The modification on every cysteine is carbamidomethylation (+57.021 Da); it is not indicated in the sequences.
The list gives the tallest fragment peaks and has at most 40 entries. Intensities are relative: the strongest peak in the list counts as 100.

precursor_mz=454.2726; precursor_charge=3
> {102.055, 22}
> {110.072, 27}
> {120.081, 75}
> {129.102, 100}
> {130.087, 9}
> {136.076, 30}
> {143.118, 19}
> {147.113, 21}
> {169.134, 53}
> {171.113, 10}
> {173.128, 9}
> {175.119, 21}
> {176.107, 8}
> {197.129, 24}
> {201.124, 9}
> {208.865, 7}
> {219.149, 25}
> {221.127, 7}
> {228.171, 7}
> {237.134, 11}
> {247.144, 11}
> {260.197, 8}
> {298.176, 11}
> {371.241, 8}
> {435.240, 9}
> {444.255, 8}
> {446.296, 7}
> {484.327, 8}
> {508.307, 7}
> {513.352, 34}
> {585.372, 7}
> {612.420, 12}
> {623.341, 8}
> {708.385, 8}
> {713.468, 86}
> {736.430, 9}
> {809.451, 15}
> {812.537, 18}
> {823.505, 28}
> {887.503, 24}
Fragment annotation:
- 120.08: Imm-F
- 823.51: y7-CH4SO
- 219.15: a2
- 887.50: y7
- 102.06: Imm-E
- 175.12: y1
- 247.14: b2
- 435.24: y3
- 371.24: y3-CH4SO
- 444.26: y7++
- 484.33: y4-CH4SO
- 508.31: y8++
Proposed peptide: VFVKPEIIIM[Oxidation]R (99%)
Mods: oxidation on M10
Monoisotopic mass: 1359.7948 Da
Explained intensity: 30%
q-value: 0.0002
Observed mass: 1359.796 Da

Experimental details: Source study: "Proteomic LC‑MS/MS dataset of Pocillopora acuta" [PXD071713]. In terms of species, the sample is from Pocillopora acuta. Sample conditions: material: whole larvae (pool of 10); time: stage 4 settler. The protein sample was treated with trypsin for digestion. Peptides were fragmented with HCD and the spectra were recorded on Q Exactive HF.